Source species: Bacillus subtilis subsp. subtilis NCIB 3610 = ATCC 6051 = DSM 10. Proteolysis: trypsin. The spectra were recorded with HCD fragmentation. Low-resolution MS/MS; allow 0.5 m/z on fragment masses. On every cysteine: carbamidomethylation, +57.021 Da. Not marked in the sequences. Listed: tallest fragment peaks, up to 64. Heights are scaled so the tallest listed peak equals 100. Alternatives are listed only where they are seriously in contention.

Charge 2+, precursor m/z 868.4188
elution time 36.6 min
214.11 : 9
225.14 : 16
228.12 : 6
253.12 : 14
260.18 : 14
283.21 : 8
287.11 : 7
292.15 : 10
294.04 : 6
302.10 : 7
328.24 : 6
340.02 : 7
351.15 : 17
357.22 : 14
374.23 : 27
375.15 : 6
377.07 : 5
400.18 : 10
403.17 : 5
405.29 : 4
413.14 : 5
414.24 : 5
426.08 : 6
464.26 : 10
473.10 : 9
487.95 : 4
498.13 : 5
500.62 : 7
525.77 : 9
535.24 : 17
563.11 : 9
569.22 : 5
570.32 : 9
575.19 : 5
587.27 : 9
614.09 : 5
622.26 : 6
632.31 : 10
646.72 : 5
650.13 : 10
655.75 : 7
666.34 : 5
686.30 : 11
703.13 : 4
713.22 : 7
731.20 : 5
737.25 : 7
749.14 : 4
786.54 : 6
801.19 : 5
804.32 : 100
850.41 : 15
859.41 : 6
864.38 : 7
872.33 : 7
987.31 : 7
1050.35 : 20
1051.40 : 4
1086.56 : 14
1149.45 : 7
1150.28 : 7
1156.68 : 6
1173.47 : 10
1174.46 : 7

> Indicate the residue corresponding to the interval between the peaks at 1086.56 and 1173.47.
The gap comes to 86.91. The residue that fits is serine (S), residue mass 87.03.

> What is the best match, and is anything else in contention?
YFDHSVDADVNVNLK
How sure: 99%

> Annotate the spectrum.
y2 = 260.18, y3 = 374.23, y4 = 473.10, y5 = 587.27, y6 = 686.30, y8 = 872.33, y10 = 1086.56, y11 = 1173.47, y12^2 = 655.75, y13^2 = 713.22, b3 = 426.08, b4 = 563.11, b5 = 650.13, b6 = 749.14, b7 = 864.38, b9 = 1050.35, b9^2 = 525.77, b10 = 1149.45, y3-NH3 = 357.22, y5-H2O = 569.22, y5-NH3 = 570.32, b6-H2O = 731.20, a5 = 622.26, b11^2 or b5-H2O = 632.31, prec-H2O^2 = 859.41, y3+i = 375.15, b9+i = 1051.40, y11+i = 1174.46

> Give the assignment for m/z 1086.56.
The signal at m/z 1086.56 is annotated y10: the last 10 residues (VDADVNVNLK), charge 1+.